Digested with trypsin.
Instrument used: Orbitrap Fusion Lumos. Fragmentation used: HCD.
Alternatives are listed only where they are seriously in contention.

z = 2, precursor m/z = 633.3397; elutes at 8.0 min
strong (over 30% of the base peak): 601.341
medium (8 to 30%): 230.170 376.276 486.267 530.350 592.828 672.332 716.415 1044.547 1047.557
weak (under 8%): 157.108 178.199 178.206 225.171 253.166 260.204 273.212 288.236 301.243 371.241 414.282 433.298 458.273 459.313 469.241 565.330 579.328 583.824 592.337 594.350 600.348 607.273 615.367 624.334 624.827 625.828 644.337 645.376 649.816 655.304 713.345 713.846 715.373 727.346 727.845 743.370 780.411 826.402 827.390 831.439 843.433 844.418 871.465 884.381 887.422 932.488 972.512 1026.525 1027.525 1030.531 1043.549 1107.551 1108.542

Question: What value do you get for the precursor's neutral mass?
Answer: 1264.665 Da, the result of (m/z minus 1.00728) times 2.

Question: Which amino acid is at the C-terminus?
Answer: The residue is lysine (K).

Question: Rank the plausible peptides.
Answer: RLTDADAM[Oxidation]K[TMT6plex]
Est. probability: 99%

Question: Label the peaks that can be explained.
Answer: 230.170 is tag ion, 253.166 is b2-NH3, 371.241 is b3, 376.276 is y1, 458.273 is a4, 459.313 is y2-CH4SO, 469.241 is b4-NH3, 486.267 is b4, 530.350 is y3-CH4SO, 594.350 is y3, 601.341 is p-CH4SO++, 624.334 is p-H2O++, 624.827 is p-NH3++, 644.337 is a6, 645.376 is y4-CH4SO, 655.304 is b6-NH3, 672.332 is b6, 715.373 is a7, 716.415 is y5-CH4SO, 743.370 is b7, 780.411 is y5, 826.402 is b8-CH4SO, 831.439 is y6-CH4SO, 932.488 is y7-CH4SO

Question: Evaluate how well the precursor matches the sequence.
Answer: Theory gives m/z 633.3397; the error is then 0.0 ppm.

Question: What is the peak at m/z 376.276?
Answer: The ion at m/z 376.276 is y1, corresponding to the last residue (K), charge 1+.

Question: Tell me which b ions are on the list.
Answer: b3, b4, b6 and b7.